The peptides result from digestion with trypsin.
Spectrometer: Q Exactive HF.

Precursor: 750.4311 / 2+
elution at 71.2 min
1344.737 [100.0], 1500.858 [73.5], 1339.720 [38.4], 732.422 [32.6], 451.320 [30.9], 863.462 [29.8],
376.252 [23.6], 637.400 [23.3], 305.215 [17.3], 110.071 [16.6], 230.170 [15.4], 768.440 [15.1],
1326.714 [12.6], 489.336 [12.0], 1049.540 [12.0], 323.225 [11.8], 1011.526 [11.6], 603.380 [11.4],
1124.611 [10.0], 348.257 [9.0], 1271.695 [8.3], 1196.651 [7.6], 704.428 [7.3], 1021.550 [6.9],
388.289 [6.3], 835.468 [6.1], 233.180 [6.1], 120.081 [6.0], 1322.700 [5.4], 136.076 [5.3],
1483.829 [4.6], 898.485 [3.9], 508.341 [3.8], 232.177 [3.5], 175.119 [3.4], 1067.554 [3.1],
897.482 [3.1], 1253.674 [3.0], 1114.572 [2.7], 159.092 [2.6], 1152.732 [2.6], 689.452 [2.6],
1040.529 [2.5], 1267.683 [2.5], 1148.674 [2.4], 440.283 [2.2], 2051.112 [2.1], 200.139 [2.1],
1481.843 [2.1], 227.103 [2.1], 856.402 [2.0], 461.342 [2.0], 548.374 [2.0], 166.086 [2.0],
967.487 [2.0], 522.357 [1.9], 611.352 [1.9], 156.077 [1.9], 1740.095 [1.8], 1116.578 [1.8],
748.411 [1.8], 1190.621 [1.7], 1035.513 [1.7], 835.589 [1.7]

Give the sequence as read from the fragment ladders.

For the precursor at m/z 750.4311 in charge state 2+, the neutral mass is 1498.848 Da.

y ladder (C-terminus first), start = water + proton (19.018):
y1 451.320: +432.302 = K(+304.21)
y2 637.400: +186.080 = W
y3 768.440: +131.040 = M
y4 897.482: +129.042 = E
y5 1011.526: +114.044 = N
y6 1124.611: +113.085 = L/I
From the last y ion up to MH+: 375.24 = A with the terminal +304.21

b series, read from the N-terminus, starting from a proton (1.007):
b1 376.252: +375.245 = A with the terminal +304.21
b2 489.336: +113.084 = L/I
b3 603.380: +114.044 = N
b4 732.422: +129.042 = E
b5 863.462: +131.040 = M
b6 1049.540: +186.078 = W
From the final b ion to the whole peptide (MH+ minus water): 432.30 = K(+304.21)

Result: (+304.21)-ALNEMWK(+304.21), 1498.846 Da (calculated). Note that the steps do not separate L from I.

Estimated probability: 99%
Ions assigned: {"159.092": "imm W", "305.215": "tag ion", "348.257": "a1", "376.252": "b1", "451.320": "y1", "461.342": "a2", "489.336": "b2", "603.380": "b3", "637.400": "y2", "704.428": "a4", "732.422": "b4", "768.440": "y3", "835.468": "a5", "863.462": "b5", "897.482": "y4", "1011.526": "y5", "1021.550": "a6", "1049.540": "b6", "1124.611": "y6"}